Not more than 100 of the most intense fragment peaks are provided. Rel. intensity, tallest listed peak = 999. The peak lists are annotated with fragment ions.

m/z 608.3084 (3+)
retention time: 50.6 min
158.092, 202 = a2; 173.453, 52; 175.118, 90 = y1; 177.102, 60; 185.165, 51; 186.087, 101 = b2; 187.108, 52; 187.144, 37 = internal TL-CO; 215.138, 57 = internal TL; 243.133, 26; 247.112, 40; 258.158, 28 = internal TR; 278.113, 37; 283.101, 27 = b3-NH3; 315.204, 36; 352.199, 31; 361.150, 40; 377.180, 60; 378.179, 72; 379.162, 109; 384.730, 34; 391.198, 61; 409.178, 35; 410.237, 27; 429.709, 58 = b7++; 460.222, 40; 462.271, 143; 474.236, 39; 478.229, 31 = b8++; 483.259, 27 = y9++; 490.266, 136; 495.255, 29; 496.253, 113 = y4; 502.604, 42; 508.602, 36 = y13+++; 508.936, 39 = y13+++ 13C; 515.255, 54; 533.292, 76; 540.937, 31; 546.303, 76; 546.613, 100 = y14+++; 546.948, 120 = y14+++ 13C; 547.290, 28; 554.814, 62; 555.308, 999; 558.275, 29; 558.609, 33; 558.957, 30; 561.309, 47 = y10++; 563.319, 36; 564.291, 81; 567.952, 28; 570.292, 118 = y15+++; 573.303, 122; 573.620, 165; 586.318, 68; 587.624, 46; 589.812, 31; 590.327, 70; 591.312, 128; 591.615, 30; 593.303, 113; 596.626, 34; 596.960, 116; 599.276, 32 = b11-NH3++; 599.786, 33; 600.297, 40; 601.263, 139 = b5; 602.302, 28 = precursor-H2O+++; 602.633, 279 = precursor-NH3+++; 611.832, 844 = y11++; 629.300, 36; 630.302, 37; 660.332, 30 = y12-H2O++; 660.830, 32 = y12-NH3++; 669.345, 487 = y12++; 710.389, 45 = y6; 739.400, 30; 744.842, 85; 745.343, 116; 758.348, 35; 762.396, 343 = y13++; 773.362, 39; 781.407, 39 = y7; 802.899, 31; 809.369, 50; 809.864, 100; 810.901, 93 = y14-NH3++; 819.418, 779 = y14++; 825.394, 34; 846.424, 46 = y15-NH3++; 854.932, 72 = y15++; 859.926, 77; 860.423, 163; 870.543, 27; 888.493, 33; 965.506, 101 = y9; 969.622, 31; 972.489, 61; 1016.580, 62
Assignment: NANK(cm)DTRPSATLSYAR - 0.75
Precursor neutral mass: 1821.903 Da

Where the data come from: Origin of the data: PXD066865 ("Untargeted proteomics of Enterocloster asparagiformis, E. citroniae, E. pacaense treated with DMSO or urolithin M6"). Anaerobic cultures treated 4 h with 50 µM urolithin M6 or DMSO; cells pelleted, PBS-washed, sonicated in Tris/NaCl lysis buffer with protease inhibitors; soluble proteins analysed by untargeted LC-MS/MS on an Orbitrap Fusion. Conditions of this sample: material: cell lysate; treatment: vehicle (DMSO); time: 4 h. Proteolytic enzyme: trypsin. MS/MS acquired on Orbitrap Fusion.